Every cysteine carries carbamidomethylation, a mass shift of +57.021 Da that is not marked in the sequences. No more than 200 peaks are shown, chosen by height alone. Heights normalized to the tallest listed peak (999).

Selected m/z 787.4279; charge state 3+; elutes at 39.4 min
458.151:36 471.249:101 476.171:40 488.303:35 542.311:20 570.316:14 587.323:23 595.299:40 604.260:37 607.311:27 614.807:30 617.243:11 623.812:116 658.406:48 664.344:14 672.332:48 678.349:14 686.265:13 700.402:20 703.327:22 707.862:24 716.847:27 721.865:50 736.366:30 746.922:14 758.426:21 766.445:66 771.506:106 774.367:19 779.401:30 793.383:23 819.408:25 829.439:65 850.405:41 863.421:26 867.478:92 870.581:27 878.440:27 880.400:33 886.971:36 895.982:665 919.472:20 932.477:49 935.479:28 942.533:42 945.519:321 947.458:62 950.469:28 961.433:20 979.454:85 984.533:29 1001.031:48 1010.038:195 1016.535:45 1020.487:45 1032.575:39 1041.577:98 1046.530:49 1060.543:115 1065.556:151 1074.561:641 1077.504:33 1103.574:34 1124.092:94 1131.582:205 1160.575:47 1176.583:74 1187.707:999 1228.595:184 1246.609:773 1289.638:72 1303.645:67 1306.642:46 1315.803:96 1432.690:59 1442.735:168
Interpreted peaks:
ion	m/z
b_4	471.249
y_4	488.303
b_5	570.316
PGYVGL internal	587.323
y_12²⁺	658.406
y_14²⁺	766.445
y_7	771.506
y_16²⁺	867.478
y_8	870.581
y_17-H2O²⁺	886.971
y_17²⁺	895.982
y_18²⁺	945.519
y_19-H2O²⁺	1001.031
y_19²⁺	1010.038
y_20-H2O²⁺	1065.556
y_20²⁺	1074.561
y_21²⁺	1124.092
y_11	1187.707
y_12	1315.803
Top hit: LVEEVGSDSEKPGYVGLIELVK
Match confidence: almost certain
Matched intensity: 52%
Bonds covered: 12 of 21
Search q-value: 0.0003
Measured neutral mass: 2359.262 Da
Stretches of unproven order: S7-D8, S9-E10, P12-Y14, G16-I18, E19-K22

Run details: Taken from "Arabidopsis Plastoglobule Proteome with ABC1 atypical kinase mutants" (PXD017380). The biological material was derived from Arabidopsis thaliana. Digest: trypsin. The mass spectrometer used for acquisition was Q Exactive.